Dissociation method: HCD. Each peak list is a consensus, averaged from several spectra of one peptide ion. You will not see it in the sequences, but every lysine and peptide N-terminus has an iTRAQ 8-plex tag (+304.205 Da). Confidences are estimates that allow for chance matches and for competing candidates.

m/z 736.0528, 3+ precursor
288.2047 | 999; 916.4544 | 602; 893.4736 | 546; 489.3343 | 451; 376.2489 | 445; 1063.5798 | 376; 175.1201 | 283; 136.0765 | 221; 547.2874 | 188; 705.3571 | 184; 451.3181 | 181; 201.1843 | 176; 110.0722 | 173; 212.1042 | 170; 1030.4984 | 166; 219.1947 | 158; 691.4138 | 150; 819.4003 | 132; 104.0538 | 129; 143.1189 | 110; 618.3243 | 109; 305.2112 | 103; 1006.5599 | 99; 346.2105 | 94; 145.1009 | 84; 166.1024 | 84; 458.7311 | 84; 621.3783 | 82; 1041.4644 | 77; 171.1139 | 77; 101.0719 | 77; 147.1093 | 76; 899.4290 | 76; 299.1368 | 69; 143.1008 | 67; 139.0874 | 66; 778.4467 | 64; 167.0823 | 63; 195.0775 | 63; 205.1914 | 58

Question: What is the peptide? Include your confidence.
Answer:
* AIMASDLGLNPNSAGSDIR - 0.99

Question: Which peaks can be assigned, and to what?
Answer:
| m/z | ion |
|---|---|
| 104.0538 | Imm-M |
| 143.1189 | internal-LG-28 |
| 171.1139 | internal-LG |
| 175.1201 | y1 |
| 212.1042 | internal-NP |
| 288.2047 | y2 |
| 299.1368 | internal-PNS |
| 305.2112 | tag ion |
| 376.2489 | b1 |
| 458.7311 | y9^2+ |
| 489.3343 | b2 |
| 547.2874 | y5 |
| 618.3243 | y6 |
| 691.4138 | b4 |
| 705.3571 | y7 |
| 778.4467 | b5 |
| 819.4003 | y8 |
| 893.4736 | b6 |
| 899.4290 | y9-17 |
| 916.4544 | y9 |
| 1006.5599 | b7 |
| 1030.4984 | y10 |
| 1063.5798 | b8 |

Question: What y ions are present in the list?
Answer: y1, y2, y5, y6, y7, y8, y9 and y10.

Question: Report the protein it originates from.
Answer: Ribosome-recycling factor (frr, P0A805), residues 81 to 99.